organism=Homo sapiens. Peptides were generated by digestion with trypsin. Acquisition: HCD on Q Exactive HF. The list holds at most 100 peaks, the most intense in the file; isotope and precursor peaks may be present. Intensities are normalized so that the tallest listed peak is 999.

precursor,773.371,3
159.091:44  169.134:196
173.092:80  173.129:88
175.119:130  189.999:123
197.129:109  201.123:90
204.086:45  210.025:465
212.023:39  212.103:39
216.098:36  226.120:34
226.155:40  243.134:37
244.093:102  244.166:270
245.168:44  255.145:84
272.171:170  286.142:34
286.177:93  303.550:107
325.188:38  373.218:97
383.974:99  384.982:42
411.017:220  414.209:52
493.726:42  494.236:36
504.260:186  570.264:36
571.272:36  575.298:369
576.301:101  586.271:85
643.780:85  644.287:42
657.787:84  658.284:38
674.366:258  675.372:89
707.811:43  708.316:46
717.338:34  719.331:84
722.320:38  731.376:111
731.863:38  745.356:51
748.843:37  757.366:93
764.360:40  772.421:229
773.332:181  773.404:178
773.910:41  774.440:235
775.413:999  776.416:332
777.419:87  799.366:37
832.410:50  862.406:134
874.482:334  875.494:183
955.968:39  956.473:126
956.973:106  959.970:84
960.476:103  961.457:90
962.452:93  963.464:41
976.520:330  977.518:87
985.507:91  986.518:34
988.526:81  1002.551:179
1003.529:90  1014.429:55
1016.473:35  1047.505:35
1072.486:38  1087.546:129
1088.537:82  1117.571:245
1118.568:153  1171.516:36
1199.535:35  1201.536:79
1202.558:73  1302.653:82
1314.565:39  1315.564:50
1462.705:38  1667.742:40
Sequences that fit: {"RQECSIPVCGQDQVTVAMTPR": 0.99}
PTMs: none; Calculated mass: 2317.0977 Da; Matched intensity: 39%; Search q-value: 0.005; Protein: Prothrombin (F2, P00734); Position in protein: 178-198; Precursor neutral mass: 2317.091 Da
Annotation: y1+ (175.119), y2-NH3+ (255.145), y2+ (272.171), y3+ (373.218), b3+ (414.209), y4+ (504.260), y5+ (575.298), y5+ 13C (576.301), y6+ (674.366), y6+ 13C (675.372), b6+ (717.338), y7+ (775.413), y7+ 13C (776.416), y7+ 13C2 (777.419), y8+ (874.482), y9-NH3+ (985.507), y9-NH3+ 13C (986.518), y9+ (1002.551), b9+ (1016.473), b20++ (1072.486), y10+ (1117.571), y10+ 13C (1118.568), b11+ (1201.536), y12+ (1302.653)